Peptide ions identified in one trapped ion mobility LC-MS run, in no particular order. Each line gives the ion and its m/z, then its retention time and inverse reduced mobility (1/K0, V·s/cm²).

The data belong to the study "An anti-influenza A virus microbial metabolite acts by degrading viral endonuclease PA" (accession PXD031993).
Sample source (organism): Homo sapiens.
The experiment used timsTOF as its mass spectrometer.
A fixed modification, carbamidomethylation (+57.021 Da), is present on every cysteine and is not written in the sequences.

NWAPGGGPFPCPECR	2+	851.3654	45.9	1.059
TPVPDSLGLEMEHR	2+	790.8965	41.3	1.101
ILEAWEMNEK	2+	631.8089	43.0	0.953
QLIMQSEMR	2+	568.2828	30.3	0.905
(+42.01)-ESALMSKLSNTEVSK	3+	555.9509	16.7	0.866
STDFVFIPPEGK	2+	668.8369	56.6	0.950
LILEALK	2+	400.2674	46.0	0.771
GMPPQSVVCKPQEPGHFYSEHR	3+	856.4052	24.4	0.994
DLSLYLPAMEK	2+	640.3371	69.8	0.922
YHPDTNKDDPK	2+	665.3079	6.5	0.962
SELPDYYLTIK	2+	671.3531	57.0	0.968
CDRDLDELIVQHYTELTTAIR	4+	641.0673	73.1	0.891
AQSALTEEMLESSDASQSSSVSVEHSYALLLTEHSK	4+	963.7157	66.0	1.164
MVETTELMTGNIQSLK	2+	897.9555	55.4	1.102
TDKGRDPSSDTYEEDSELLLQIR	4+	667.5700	54.6	0.922
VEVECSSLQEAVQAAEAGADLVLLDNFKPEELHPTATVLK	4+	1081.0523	89.5	1.199
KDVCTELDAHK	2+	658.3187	12.2	1.009
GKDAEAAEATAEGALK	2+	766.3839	21.8	1.036
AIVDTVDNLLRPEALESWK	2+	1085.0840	79.9	1.292
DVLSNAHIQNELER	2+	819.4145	37.9	1.086
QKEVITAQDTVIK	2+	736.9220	22.9	1.011
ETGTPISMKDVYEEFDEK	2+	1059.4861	57.1	1.190